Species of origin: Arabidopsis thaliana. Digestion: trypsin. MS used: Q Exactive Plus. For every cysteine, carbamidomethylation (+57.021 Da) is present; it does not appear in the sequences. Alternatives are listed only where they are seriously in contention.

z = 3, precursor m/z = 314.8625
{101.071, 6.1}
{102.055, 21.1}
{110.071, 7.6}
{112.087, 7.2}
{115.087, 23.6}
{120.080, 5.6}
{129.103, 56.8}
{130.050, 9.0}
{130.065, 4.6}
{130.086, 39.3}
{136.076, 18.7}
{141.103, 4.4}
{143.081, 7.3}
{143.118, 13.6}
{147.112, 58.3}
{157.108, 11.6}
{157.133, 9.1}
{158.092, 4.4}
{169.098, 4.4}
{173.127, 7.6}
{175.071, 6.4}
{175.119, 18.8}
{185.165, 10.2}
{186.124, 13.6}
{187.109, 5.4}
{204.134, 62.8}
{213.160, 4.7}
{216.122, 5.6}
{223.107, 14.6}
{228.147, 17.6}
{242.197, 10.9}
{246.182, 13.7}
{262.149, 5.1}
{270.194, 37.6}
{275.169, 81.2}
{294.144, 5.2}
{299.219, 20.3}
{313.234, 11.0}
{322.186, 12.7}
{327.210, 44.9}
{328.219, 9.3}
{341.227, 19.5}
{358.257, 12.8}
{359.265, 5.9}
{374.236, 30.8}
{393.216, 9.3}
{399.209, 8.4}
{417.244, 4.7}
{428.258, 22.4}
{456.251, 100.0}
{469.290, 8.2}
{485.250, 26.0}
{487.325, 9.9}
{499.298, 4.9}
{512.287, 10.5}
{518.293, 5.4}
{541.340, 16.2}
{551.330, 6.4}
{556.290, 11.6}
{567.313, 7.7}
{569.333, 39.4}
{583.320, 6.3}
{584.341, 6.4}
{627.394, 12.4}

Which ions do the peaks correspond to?
E immonium at 102.055, R-NH3 immonium at 112.087, y1-H2O at 129.103, y1-NH3 at 130.086, y1 at 147.112, internal-LV-CO at 185.165, y2-H2O at 186.124, y2-NH3 at 187.109, y2 at 204.134, internal-LV at 213.160, b2 at 228.147, y3 at 275.169, a3 at 299.219, b3 at 327.210, y4 at 374.236, a4 at 428.258, b4 at 456.251, y5 at 487.325, a5 at 541.340, b5-H2O at 551.330, b5 at 569.333

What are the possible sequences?
RAVELVAGK - 0.99

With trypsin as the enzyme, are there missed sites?
1: after R1.

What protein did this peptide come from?
Protein BIIDXI (BDX, Q8LAR0), residues 252 to 260 (other genes whose proteins hold it: 4).

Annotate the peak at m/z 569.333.
Ion b5 is the peak at m/z 569.333: the first 5 residues (RAVEL), charge 1+.

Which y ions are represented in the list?
y1, y2, y3, y4 and y5.